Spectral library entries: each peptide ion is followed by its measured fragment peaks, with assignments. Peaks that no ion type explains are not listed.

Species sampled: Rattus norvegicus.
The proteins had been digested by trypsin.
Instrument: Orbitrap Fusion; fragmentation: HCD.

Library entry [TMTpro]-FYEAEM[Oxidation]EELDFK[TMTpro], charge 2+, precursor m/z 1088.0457
- 305.215(99%) cleaved tag
- 424.288(54%) a_1
- 451.320(82%) y_1
- 452.283(100%) b_1
- 598.388(77%) y_2
- 615.345(33%) b_2
- 744.390(51%) b_3
- 815.427(51%) b_4
- 944.468(65%) b_5
Estimated confidence: 0.99